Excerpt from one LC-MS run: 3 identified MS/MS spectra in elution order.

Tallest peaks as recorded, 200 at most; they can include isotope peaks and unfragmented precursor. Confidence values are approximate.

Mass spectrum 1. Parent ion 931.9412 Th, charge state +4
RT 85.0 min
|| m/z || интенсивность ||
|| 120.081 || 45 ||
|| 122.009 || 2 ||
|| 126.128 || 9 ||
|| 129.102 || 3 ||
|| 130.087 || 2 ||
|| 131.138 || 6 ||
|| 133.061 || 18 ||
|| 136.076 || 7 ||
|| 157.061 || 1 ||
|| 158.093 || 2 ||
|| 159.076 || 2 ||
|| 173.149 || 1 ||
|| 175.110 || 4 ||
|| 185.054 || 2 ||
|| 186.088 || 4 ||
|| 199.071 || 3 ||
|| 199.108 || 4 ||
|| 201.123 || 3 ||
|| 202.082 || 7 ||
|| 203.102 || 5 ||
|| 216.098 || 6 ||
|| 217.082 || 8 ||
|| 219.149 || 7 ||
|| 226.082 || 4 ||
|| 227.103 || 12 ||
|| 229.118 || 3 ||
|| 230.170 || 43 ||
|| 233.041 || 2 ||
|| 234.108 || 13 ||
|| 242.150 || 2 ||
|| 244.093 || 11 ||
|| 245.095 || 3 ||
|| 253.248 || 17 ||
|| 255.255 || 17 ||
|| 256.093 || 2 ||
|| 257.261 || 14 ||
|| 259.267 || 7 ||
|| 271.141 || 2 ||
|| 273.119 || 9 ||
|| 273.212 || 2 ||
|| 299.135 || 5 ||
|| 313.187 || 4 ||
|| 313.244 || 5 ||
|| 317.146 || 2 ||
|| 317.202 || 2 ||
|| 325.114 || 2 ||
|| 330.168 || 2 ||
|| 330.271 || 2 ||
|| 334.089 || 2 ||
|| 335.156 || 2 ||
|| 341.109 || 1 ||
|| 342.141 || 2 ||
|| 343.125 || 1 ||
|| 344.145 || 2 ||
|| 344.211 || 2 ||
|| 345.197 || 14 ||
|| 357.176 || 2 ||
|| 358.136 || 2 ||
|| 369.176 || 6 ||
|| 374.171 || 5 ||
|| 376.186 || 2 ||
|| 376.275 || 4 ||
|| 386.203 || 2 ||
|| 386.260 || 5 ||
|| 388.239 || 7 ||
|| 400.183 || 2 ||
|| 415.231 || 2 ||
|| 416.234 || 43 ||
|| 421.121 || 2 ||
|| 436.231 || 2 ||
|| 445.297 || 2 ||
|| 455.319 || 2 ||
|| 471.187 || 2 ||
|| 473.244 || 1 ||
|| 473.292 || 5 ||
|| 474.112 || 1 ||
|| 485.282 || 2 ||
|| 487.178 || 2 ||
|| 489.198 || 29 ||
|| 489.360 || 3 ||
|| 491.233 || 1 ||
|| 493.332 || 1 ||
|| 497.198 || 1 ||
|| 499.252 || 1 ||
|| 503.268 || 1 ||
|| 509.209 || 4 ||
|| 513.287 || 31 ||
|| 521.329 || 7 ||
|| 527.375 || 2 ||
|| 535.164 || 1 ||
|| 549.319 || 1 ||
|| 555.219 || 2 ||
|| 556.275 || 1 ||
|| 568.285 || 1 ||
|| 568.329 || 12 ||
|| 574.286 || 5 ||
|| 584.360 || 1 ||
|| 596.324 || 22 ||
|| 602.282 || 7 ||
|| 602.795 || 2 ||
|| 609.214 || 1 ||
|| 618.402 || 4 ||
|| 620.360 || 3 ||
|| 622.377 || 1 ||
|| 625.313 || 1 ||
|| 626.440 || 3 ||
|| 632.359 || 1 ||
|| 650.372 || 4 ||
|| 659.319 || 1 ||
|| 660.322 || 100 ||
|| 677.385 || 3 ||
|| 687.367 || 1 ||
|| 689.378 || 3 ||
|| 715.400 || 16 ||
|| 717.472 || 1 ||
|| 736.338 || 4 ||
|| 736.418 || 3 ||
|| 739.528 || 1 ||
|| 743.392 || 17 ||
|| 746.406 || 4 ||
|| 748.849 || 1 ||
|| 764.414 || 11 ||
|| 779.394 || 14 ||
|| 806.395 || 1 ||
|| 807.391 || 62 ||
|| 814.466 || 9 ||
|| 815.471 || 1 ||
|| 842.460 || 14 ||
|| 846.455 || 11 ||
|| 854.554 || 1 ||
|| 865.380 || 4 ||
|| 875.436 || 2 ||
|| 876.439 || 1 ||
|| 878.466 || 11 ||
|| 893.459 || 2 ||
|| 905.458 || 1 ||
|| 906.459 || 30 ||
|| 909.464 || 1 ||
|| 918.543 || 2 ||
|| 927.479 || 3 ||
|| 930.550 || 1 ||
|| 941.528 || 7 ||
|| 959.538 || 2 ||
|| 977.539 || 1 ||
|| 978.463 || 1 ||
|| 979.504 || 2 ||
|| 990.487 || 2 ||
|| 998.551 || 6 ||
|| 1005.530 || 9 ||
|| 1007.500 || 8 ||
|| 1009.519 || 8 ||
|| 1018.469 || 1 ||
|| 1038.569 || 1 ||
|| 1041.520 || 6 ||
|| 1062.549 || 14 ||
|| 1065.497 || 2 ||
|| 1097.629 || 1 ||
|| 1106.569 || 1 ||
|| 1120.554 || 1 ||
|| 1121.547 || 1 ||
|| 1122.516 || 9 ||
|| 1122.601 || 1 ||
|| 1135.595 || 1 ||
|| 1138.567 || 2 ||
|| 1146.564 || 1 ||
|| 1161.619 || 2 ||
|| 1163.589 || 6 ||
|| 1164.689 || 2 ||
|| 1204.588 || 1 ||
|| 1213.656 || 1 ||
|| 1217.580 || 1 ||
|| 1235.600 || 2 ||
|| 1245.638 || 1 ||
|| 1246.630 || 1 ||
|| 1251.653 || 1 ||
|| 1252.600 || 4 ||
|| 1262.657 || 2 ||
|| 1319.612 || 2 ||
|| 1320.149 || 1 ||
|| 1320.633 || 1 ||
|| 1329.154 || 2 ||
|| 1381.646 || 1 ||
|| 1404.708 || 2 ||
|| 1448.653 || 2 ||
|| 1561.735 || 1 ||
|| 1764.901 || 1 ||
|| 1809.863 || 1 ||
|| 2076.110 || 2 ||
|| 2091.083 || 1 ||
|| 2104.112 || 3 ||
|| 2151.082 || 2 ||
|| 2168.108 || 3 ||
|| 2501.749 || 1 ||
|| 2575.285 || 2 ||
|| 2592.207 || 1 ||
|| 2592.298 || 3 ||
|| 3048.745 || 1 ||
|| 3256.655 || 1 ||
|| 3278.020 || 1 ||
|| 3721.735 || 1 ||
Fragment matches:
120.081 F immonium
126.128 reporter
131.138 reporter
133.061 y1
136.076 Y immonium
158.093 internal NA-28
159.076 internal AS
186.088 internal NA
199.108 internal PE-28
201.123 internal IS
202.082 internal SN
203.102 internal TT
216.098 y2-18
217.082 y2-17
226.082 internal NE-18
227.103 internal PE
229.118 internal DI
230.170 whole tag
234.108 y2
244.093 internal NE
245.095 internal PM[+15.9949]
271.141 internal GVN
273.119 internal SNA
317.146 y3-18
317.202 a1
335.156 y3
345.197 b1
358.136 internal NEN
374.171 internal PEF
376.186 internal FDI
386.203 internal ISNA
388.239 a2
400.183 internal GVNE
416.234 b2
455.319 internal K[+229.1629]P
487.178 internal NENE
489.198 internal PEFD
491.233 internal PM[+15.9949]FV
493.332 internal YK[+229.1629]-28
513.287 b3
521.329 internal YK[+229.1629]
584.360 internal K[+229.1629]PE
596.324 b4-64
602.282 internal PEFDI
632.359 internal EYK[+229.1629]-18
650.372 internal EYK[+229.1629]
660.322 b4
743.392 b5-64
764.414 internal NEYK[+229.1629]
779.394 a5
807.391 b5
842.460 b6-64
878.466 a6
906.459 b6
941.528 b7-64
977.539 a7
998.551 b8-64
1005.530 b7
1062.549 b8
1161.619 b9
1320.149 b19-17(2+)
1404.708 b11
2104.112 b15-64
2151.082 b15-17
2168.108 b15
2592.298 b19-64
Shortlist:
1) [+229.1629]-DAPM[+15.9949]FVVGVNENEYK[+229.1629]PEFDIISNASC[+45.9877]TTN, 85%

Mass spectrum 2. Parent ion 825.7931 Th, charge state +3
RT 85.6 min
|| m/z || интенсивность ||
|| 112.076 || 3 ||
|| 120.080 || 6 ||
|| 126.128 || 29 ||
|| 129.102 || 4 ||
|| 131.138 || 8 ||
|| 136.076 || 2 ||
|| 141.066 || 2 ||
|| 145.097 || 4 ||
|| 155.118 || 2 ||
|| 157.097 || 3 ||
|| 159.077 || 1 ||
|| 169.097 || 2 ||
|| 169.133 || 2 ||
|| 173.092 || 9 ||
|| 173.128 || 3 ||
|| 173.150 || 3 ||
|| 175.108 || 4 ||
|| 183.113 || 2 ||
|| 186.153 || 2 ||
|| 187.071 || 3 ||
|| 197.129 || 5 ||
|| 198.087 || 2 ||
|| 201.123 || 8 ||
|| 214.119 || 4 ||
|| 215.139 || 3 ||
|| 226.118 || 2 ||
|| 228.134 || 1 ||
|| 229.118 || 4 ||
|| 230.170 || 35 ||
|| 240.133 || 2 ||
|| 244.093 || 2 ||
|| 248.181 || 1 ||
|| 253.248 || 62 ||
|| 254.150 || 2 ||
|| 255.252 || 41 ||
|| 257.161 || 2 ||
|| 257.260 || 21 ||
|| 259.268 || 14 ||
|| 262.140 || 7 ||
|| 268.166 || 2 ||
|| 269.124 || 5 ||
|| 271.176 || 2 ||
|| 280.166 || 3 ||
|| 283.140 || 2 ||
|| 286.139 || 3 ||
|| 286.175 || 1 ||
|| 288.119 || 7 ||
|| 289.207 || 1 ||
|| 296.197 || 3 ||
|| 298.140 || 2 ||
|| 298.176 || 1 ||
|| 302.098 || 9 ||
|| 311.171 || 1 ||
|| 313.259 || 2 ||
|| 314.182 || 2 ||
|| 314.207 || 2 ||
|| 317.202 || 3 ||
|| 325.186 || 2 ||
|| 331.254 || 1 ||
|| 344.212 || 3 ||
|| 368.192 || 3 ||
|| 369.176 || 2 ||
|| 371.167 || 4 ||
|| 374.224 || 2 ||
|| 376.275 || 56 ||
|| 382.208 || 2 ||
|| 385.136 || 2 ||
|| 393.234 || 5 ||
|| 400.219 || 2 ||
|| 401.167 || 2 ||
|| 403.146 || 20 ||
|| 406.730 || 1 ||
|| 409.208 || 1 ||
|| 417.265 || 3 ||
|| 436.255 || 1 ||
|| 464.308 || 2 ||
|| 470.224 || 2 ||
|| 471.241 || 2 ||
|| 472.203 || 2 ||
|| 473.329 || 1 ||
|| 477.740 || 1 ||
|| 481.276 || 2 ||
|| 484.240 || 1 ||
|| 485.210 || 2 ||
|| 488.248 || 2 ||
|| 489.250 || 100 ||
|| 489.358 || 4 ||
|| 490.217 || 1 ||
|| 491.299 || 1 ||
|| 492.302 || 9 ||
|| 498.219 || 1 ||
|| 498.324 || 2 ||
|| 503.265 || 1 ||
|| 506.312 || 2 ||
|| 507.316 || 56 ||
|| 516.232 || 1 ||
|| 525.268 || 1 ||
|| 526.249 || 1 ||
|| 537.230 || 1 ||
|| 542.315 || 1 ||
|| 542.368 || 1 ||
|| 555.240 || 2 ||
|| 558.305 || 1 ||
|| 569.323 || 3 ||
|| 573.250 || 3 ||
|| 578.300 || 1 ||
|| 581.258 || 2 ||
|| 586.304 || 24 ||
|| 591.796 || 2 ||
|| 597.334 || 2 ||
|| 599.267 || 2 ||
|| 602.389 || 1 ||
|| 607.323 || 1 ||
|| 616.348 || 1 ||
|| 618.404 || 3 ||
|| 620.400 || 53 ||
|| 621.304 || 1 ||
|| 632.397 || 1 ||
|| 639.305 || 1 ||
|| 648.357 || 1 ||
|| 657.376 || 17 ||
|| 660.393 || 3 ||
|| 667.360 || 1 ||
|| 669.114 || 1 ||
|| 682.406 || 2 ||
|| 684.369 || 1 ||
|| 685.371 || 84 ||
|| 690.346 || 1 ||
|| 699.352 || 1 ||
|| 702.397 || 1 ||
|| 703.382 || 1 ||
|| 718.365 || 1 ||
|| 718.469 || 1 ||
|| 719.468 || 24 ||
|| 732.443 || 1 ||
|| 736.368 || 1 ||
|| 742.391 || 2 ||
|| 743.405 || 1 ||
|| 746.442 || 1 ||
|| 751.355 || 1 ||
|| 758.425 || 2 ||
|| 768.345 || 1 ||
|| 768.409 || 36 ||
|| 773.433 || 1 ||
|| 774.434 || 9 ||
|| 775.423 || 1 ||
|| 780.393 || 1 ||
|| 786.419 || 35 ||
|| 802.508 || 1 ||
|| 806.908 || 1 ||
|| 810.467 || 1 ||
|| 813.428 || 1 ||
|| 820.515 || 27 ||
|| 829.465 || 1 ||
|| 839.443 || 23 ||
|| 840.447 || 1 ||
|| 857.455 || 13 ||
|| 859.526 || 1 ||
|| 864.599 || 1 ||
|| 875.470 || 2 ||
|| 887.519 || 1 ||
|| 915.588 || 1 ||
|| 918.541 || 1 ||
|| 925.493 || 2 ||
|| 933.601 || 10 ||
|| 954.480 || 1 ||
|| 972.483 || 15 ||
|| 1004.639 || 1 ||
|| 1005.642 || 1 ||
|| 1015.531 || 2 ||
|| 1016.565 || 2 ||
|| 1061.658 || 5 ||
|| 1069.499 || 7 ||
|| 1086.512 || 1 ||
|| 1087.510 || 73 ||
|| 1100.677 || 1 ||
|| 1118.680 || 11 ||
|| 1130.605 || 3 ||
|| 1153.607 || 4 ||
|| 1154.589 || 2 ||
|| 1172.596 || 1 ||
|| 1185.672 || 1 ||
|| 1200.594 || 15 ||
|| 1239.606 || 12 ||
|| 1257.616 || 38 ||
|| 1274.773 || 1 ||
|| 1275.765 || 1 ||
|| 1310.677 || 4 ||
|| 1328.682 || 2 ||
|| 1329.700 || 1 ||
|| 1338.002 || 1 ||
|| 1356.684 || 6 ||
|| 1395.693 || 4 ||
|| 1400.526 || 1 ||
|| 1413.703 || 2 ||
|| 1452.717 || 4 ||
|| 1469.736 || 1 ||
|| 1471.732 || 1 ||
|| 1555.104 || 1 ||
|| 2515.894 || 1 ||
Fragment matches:
126.128 reporter
129.102 internal GV-28
131.138 reporter
145.097 internal TA-28
157.097 internal GV
159.077 internal AD-28
169.133 internal PV-28
173.092 internal TA
173.128 internal VT-28
183.113 internal VT-18
187.071 internal AD
197.129 internal PV
201.123 internal VT
214.119 internal GVG
215.139 internal LT
229.118 internal DL
230.170 whole tag
268.166 internal ALT-18
280.166 internal PVT-18
286.139 internal DLG
286.175 internal ALT
288.119 internal TAD
289.207 a1
296.197 internal LTV-18
298.176 internal PVT
302.098 internal ADD
314.207 internal LTV
317.202 b1
369.176 internal GDPV
374.224 b2
376.275 y1
401.167 internal DDLG
403.146 internal TADD
471.241 b3-18
484.240 internal PVTAD
489.250 b3
507.316 y2
558.305 a4
586.304 b4
599.267 internal PVTADD
602.389 y3-18
620.400 y3
657.376 a5
667.360 b5-18
685.371 b5
719.468 y4
758.425 a6
768.409 b6-18
786.419 b6
802.508 y5-18
820.515 y5
829.465 a7
839.443 b7-18
840.447 b7-18 isotope
857.455 b7
915.588 y6-18
933.601 y6
954.480 b8-18
972.483 b8
1004.639 y7
1005.642 y7 isotope
1061.658 y8
1069.499 b9-18
1087.510 b9
1100.677 y9-18
1118.680 y9
1172.596 a10
1200.594 b10
1239.606 b11-18
1257.616 b11
1274.773 y11
1275.765 y11 isotope
1328.682 a12
1356.684 b12
1395.693 b13-18
1413.703 b13
1452.717 b14-18
Shortlist:
1) [TMT6plex]-SGDPVTADDLGVGGALTVLMK[TMT6plex] as its M+1 isotope, 99%
Intensity explained: 73%
Source protein: formate--tetrahydrofolate ligase (KIW84_066450, A0A9D4WI23)

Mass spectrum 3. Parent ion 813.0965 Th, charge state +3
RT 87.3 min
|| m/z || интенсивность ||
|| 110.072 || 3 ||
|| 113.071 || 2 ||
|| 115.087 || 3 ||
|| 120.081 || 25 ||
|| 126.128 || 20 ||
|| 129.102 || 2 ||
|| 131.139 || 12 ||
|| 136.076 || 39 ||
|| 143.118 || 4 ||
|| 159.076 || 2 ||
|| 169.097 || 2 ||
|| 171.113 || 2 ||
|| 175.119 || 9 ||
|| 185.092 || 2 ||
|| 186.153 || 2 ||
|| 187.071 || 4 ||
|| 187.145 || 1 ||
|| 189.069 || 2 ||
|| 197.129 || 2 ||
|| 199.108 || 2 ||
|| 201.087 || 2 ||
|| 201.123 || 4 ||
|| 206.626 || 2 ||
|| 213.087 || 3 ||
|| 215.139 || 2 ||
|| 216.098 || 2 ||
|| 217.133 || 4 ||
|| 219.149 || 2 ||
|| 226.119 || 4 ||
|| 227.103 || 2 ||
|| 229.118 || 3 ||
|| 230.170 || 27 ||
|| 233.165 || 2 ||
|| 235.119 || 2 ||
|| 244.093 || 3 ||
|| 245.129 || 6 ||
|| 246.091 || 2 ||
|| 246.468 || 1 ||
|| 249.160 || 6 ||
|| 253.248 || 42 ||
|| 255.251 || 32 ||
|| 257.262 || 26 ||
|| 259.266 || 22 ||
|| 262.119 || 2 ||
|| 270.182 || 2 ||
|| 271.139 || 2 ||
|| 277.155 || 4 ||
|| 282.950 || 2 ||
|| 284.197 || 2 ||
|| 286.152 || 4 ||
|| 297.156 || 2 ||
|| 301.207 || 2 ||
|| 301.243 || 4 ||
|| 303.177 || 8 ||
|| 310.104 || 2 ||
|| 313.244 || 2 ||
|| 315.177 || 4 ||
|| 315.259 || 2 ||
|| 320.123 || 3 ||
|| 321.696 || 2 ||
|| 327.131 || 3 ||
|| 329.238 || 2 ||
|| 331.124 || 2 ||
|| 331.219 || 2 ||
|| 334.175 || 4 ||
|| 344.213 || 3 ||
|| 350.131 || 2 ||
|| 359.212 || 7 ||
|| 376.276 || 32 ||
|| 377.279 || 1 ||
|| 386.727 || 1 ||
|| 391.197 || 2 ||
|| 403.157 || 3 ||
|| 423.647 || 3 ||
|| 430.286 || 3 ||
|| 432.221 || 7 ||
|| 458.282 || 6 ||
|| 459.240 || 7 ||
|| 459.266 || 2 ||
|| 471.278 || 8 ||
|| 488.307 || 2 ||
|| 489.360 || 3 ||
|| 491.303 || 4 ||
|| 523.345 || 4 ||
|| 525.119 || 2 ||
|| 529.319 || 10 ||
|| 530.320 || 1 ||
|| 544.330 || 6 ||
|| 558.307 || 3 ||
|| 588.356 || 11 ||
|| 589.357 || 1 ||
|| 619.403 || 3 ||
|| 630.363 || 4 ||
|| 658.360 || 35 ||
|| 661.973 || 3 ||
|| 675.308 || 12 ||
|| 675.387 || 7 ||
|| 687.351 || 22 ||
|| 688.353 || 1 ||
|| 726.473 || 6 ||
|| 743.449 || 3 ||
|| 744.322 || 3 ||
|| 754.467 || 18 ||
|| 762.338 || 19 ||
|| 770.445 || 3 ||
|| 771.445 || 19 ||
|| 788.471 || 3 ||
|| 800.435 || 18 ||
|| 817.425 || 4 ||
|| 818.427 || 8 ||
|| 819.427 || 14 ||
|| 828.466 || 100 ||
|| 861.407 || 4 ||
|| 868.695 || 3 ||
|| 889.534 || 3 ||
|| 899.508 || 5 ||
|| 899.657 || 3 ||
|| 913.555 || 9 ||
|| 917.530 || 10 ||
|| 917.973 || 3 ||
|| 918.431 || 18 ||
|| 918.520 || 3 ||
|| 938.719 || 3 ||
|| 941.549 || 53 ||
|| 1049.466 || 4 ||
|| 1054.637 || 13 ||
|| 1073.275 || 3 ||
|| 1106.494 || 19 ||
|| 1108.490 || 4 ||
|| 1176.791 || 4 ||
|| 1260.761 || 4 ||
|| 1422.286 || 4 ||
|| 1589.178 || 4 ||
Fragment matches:
126.128 reporter
131.139 reporter
136.076 Y immonium
143.118 internal VA-28
159.076 internal GE-28
171.113 internal VA
175.119 y1
187.071 internal GE
189.069 internal GM
201.087 internal AE
230.170 whole tag
244.093 internal GGE
246.091 internal GMG
249.160 internal LY-28
277.155 internal LY
284.197 internal LGL
286.152 y3-17
303.177 y3
331.124 internal SGGE
331.219 a1
334.175 internal YLG
359.212 b1
430.286 a2
432.221 y4
458.282 b2
529.319 b3
530.320 b3 isotope
630.363 a4
658.360 b4
675.308 y7
743.449 a5
744.322 y8-18
762.338 y8
771.445 b5
828.466 b6
861.407 y9
913.555 a7
918.431 y10
941.549 b7
1049.466 y11
1054.637 b8
1106.494 y12
Shortlist:
1) [TMT6plex]-EVAELGLLYLGMGVSGGEEGAR as its M+1 isotope, 99%
Intensity explained: 50%
Source protein: 6-phosphogluconate dehydrogenase, decarboxylating (KIW84_035858, A0A9D4Y793)

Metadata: Species sampled: Lathyrus oleraceus subsp. oleraceus. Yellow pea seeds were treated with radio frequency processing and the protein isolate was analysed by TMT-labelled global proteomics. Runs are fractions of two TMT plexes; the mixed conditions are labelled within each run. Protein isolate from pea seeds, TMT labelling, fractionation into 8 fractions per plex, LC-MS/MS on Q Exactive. Sample details: material: seed protein isolate. For digestion, trypsin was used. Mass spectrometer used: Q Exactive.